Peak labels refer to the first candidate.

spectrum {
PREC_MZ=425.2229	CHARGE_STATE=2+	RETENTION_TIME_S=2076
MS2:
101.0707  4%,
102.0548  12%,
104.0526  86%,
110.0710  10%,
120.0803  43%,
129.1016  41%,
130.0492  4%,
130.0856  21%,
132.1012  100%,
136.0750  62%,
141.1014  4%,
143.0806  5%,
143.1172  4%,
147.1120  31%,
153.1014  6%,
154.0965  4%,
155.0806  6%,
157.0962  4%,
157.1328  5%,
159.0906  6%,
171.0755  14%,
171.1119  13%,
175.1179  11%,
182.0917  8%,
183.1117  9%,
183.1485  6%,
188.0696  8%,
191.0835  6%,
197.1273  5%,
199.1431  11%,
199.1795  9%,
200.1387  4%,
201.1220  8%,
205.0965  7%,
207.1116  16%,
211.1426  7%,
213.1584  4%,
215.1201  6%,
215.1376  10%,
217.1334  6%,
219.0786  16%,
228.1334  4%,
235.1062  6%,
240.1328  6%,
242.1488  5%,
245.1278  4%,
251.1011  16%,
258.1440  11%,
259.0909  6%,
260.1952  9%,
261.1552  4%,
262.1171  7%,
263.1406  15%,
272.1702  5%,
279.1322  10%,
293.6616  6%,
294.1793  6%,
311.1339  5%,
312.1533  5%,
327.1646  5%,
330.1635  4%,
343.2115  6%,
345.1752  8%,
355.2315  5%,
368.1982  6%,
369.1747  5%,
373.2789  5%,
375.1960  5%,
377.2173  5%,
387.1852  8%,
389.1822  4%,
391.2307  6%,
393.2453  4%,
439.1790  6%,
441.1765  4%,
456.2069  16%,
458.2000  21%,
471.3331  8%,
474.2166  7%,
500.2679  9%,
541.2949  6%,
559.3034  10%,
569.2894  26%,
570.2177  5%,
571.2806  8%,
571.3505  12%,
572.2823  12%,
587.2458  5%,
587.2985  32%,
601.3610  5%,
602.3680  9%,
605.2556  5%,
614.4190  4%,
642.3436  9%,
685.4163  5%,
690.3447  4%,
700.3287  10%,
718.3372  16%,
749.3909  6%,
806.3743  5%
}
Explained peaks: imm(E) = 102.0548, imm(M) = 104.0526, y1 = 132.1012, b2-18 = 240.1328, y2-18 = 245.1278, b2 = 258.1440, y2 = 263.1406, internal-ELS-18 = 312.1533, internal-ELS = 330.1635, b3-18 = 369.1747, b3 = 387.1852, b4 = 500.2679, a5 = 559.3034, b5-18 = 569.2894, b5 = 587.2985, a6 = 690.3447, b6-18 = 700.3287, b6 = 718.3372
Suggested sequence: KEELSML
ID confidence: 95%
Calculated mass: 848.4314 Da
Error: -0.1 ppm
Explained intensity: 33%
Source protein: Calcium-binding protein LPS1-alpha-like (LOC116299632, A0A6P8IDD9)
Termini: one end was not made by the enzyme
Stretches of unproven order: K1-E2

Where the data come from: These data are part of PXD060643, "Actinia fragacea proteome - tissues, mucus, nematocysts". The sample under study is from Actinia fragacea. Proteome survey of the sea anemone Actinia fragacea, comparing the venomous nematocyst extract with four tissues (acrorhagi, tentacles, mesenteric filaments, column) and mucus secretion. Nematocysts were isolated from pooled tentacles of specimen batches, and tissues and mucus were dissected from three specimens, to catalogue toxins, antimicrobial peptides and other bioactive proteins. Sample conditions: extract: SDT buffer protein extract, trypsin digest. enzyme=trypsin. Acquisition was done on Q Exactive HF.